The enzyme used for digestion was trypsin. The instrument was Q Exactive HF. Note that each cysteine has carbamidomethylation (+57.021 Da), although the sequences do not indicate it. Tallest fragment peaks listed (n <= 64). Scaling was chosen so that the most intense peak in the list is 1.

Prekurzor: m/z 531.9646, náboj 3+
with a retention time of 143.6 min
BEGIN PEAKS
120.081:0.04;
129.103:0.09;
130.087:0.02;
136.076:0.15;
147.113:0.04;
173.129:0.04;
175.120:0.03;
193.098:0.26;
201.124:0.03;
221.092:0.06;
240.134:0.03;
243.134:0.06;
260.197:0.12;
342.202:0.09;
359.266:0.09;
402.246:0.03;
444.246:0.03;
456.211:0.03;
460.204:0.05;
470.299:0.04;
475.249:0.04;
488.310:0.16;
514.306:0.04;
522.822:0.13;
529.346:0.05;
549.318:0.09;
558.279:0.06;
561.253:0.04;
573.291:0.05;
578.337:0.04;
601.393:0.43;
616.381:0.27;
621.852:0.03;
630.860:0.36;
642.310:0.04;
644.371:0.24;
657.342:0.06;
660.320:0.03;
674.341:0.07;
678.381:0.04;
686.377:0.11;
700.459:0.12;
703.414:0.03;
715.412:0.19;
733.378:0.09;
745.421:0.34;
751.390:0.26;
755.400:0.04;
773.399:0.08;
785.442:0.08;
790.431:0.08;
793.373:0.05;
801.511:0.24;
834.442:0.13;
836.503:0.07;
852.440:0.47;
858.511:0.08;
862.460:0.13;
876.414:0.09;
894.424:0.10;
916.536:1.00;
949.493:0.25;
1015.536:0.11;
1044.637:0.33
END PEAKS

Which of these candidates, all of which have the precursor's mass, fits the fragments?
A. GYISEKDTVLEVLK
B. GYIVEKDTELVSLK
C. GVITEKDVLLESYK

Pick A, GYISEKDTVLEVLK. The b and y ions that match come to 14 for A, 4 for B and 1 for C.

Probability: 0.99
What each peak is: 129.103 y1-H2O, 130.087 y1-NH3, 136.076 immonium Y, 147.113 y1, 173.129 int(IS-CO), 193.098 a2, 201.124 int(IS), 221.092 b2, 243.134 int(LE), 260.197 y2, 342.202 int(VLE), 359.266 y3, 444.246 int(KDTV), 460.204 int(SEKD), 470.299 y4-H2O, 488.310 y4, 514.306 y9-NH3(2+), 522.822 y9(2+), 578.337 y10-H2O(2+), 601.393 y5, 621.852 y11-H2O(2+), 630.860 y11(2+), 700.459 y6, 793.373 b7, 801.511 y7, 876.414 b8-H2O, 894.424 b8, 916.536 y8, 1044.637 y9